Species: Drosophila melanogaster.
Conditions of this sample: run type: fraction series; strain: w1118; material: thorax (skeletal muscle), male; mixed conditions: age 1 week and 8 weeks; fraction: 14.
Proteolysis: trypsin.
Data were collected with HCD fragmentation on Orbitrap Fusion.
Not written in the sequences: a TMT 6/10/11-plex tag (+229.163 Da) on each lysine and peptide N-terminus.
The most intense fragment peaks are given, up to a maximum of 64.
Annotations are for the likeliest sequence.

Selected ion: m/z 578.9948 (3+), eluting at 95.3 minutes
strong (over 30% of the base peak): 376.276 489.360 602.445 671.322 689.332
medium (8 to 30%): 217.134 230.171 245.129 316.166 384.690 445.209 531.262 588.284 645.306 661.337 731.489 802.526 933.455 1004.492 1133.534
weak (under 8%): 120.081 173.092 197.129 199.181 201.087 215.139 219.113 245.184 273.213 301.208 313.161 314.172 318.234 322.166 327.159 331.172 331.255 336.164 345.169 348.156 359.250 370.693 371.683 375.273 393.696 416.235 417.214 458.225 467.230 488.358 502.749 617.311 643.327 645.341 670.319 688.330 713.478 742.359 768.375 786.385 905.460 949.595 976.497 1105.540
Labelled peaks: Imm-F 120.081; internal-AE-CO 173.092; internal-AE 201.087; internal-PF-CO 217.134; internal-FA 219.113; intact tag 230.171; internal-PF 245.129; y2++ 245.184; a1 273.213; b1 301.208; internal-AEI 314.172; internal-PFA 316.166; internal-FAE 348.156; y1-NH3 359.250; y1 376.276; b2 416.235; internal-TPFA 417.214; internal-PFAE 445.209; y2 489.360; b3 531.262; b4 588.284; y3 602.445; a5 661.337; b5-H2O 671.322; b5 689.332; y4-H2O 713.478; y4 731.489; b6-H2O 768.375; b6 786.385; y5 802.526; a7 905.460; b7 933.455; y6 949.595; a8 976.497; b8 1004.492; a9 1105.540; b9 1133.534
Proposed peptide: ADDGTPFAEILK
P(correct): 99%
Could also be: none close
Mods: only the fixed ones | Formula: C73[13C]8H129N15[15N]2O24 | Calculated mass: 1733.9605 Da | Precursor error: +1.2 ppm | Share of listed intensity explained: 86% | Order not fixed by the main ion series: none